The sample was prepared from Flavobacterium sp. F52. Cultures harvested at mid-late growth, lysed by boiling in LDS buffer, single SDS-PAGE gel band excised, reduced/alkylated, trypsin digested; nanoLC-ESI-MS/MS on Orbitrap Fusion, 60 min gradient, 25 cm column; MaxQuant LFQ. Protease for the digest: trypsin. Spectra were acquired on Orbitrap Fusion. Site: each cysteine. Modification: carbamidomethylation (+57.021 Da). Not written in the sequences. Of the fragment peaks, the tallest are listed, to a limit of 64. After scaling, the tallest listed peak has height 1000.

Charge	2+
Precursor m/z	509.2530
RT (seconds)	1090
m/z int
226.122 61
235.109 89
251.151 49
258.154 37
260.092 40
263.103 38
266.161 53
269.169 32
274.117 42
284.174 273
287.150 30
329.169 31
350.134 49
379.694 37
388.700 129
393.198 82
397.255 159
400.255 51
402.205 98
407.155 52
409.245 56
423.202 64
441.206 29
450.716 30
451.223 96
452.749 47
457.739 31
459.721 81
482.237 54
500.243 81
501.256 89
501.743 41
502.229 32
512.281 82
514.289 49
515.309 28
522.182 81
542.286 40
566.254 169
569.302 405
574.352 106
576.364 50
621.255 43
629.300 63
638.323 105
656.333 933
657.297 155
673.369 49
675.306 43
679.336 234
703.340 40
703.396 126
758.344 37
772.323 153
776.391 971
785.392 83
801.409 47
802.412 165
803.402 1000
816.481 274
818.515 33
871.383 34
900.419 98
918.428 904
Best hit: VDFSGDIHK
Conf.: favoured
Also possible: VDFSGDLHK, outside chance
The sequence fits with Ile and with Leu.
Neutral mass: 1016.491 Da
Annotated peaks, taking the likeliest candidate:
mz,ion
284.174,y2+
397.255,y3+
512.281,y4+
569.302,y5+
656.333,y6+
803.402,y7+
402.205,y7++
918.428,y8+
459.721,y8++
621.255,b6+
266.161,y2-H2O+
638.323,y6-H2O+
785.392,y7-H2O+
393.198,y7-H2O++
900.419,y8-H2O+
450.716,y8-H2O++
500.243,prec-H2O++
235.109,FS internal
251.151,IH internal
263.103,DF internal
350.134,DFS internal
407.155,DFSG internal